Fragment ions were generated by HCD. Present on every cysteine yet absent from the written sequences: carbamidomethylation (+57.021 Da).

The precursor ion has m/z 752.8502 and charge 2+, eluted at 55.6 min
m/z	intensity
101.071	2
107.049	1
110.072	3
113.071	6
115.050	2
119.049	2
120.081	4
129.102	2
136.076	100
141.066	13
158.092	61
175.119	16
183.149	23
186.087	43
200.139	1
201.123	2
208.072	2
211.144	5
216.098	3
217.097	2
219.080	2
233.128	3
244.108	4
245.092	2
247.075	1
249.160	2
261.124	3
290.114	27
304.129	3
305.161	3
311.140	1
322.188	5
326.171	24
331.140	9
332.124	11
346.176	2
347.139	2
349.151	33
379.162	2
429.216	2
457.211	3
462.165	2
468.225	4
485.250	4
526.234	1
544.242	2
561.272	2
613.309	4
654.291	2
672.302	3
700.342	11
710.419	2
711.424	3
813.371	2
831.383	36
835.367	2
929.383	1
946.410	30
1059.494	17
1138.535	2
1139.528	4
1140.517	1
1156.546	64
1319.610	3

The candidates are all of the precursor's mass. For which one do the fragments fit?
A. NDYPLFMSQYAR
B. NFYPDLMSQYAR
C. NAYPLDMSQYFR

The answer is C.

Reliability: very high
Peak labels:
ion	m/z
imm(Q)	101.07
imm(F)	120.08
imm(Y)	136.08
a2	158.09
y1	175.12
internal-PL-CO	183.15
b2	186.09
internal-PL	211.14
internal-SQ	216.10
internal-MS	219.08
internal-YP-CO	233.13
internal-DM	247.08
internal-YP	261.12
y2-NH3	305.16
internal-YF	311.14
y2	322.19
internal-PLD	326.17
b3-H2O	331.14
b3-NH3	332.12
internal-MSQ	347.14
b3	349.15
internal-SQY	379.16
internal-PLDM	457.21
internal-DMSQ	462.17
y3-NH3	468.23
y3	485.25
internal-SQYF	526.23
internal-PLDMS	544.24
y4	613.31
internal-PLDMSQ	672.30
y5	700.34
y6-H2O	813.37
y6	831.38
y7-NH3	929.38
y7	946.41
y8	1059.49
y9-H2O	1138.54
y9-NH3	1139.53
y9	1156.55
y10	1319.61